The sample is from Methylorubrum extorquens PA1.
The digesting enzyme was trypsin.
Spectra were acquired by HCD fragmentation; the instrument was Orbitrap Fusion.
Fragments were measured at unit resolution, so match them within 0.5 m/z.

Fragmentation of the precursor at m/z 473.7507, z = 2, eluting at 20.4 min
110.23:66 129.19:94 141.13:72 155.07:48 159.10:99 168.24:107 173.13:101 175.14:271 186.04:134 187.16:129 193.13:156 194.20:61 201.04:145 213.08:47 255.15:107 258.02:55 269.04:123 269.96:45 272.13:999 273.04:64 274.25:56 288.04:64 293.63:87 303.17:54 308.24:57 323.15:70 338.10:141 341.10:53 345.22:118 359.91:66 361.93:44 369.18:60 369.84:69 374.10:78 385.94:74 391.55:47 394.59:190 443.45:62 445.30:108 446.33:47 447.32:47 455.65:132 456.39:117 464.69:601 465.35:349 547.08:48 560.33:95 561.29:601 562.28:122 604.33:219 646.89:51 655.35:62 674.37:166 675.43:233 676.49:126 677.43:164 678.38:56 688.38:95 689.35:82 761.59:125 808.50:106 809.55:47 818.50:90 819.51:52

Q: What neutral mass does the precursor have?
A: 945.487 Da, obtained as 2 × (m/z − 1.00728).

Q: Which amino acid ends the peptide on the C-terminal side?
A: That is arginine (R).

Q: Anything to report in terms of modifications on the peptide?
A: No, none to report.

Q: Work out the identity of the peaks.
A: y(1) (175.14), y(3) (345.22), y(5) (561.29), y(6) (674.37), y(8) (818.50), b(2) (186.04), y(5)-H2O++ (272.13), b(3)-H2O (255.15), b(4)-NH3 (369.18), b(7)-H2O (655.35), parent-H2O++ (464.69), y(5) M+1 (562.28), y(8) M+1 (819.51)

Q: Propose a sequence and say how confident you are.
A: QGSLSEAVR (99%)

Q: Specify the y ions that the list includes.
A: y1, y3, y5, y6 and y8.

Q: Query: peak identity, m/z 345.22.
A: The peak at m/z 345.22 is assigned to y(3), which represents the last 3 residues (AVR), charge 1+.